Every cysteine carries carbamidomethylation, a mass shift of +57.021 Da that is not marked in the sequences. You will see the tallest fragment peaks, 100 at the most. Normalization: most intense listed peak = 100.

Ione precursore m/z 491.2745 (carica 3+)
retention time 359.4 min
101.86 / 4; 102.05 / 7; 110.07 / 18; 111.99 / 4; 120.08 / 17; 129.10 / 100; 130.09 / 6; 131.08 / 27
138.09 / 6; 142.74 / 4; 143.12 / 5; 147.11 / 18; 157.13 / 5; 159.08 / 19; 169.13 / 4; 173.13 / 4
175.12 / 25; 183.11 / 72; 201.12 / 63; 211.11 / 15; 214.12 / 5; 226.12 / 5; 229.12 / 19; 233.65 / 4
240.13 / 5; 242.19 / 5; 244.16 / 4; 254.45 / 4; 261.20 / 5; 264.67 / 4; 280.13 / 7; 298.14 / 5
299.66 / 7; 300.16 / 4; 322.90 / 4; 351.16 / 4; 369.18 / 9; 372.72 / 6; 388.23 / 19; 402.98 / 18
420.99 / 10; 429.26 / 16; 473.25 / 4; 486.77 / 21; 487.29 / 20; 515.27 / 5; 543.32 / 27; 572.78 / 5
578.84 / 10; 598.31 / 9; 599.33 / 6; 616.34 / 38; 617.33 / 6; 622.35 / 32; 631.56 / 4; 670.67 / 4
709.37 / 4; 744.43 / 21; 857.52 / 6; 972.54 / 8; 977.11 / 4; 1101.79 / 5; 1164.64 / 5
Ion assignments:
y1 +R 175.12
y3 +VN 388.23
y4 +V 487.29
y5 +E 616.34
y6 +K 744.43
y6^2 372.72
y7 +L 857.52
y7^2 429.26
y8 +D 972.54
y8^2 486.77
y9^2 +I 543.32
y10^2 +A 578.84
y11^2 +S 622.35
b2 +EV 229.12
y5-17^2 300.16
b2-18 211.11
b3-18 298.14
b4-18 369.18
a1 102.05
a2 201.12
int SA-28 131.08
int SA 159.08
int VN 214.12
int LK 242.19
Potential peptides:
#1 EVSAIDLKEVVNR - 0.99
PTMs: none
Calculated monoisotopic mass: 1470.8042 Da
Intensity explained: 51%
Bonds covered: 10 of 12
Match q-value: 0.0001
Precursor neutral mass: 1470.802 Da
Order not fixed by the main ion series: E1-V2, V11-N12

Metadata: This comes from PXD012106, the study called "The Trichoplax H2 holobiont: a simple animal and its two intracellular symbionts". The specimen is from Trichoplax sp. H2. Conditions of this sample: material: whole animals. Digestion enzyme: trypsin. Instrument: Q Exactive (fragmentation by HCD).